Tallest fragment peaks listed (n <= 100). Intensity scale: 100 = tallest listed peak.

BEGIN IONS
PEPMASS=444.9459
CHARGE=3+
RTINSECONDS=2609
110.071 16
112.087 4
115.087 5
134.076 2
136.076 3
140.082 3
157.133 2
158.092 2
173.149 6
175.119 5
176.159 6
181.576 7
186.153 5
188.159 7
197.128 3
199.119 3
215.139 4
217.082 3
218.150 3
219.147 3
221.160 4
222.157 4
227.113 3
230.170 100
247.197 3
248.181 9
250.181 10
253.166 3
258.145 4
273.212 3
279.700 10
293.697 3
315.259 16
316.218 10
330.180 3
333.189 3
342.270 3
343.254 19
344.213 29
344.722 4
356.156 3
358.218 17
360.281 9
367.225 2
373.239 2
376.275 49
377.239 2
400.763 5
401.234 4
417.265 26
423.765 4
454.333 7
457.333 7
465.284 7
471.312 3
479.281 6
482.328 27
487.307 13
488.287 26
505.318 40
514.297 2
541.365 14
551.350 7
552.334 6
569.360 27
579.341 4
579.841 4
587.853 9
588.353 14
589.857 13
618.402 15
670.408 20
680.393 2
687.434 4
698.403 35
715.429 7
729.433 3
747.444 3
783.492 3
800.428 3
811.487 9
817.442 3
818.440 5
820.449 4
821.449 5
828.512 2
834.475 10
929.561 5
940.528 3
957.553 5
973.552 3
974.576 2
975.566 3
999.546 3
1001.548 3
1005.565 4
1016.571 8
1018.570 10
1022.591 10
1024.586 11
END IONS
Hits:
- [TMT6plex]-IRSELEK[TMT6plex] (very strong)
Modifications: a TMT 6/10/11-plex tag on the N-terminus and a TMT 6/10/11-plex tag on K7
Formula: C53[13C]8H107N13[15N]2O17
Calculated monoisotopic mass: 1331.8178 Da
Precursor error: -1.5 ppm
Matched intensity: 52%
Cleavages seen: 6 of 6
From protein: Serine/threonine-protein kinase MRCK beta (Cdc42bpb, Q7TT50)
Position in protein: 686-692
Fragment matches: imm R-NH3 = 112.09 | cleaved tag = 230.17 | b_2++ = 250.18 | y_2++ = 253.17 | b_3++ = 293.70 | a_1 = 315.26 | b_1 = 343.25 | b_4++ = 358.22 | y_1 = 376.28 | b_6++ = 479.28 | b_2-NH3 = 482.33 | y_2-H2O = 487.31 | y_2-NH3 = 488.29 | y_2 = 505.32 | b_3-NH3 = 569.36 | y_3 = 618.40 | a_4 = 687.43 | b_4-NH3 = 698.40 | b_4 = 715.43 | y_4-H2O = 729.43 | y_4 = 747.44 | b_5-NH3 = 811.49 | y_5-NH3 = 817.44 | b_5 = 828.51 | y_5 = 834.48 | a_6 = 929.56 | b_6-NH3 = 940.53 | b_6 = 957.55 | y_6-NH3 = 973.55

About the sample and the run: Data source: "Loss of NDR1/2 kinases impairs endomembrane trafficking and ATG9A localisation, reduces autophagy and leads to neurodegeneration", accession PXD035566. Derived from Mus musculus. Cleavage enzyme: trypsin. Precursors were fragmented using HCD; instrument: Orbitrap Eclipse.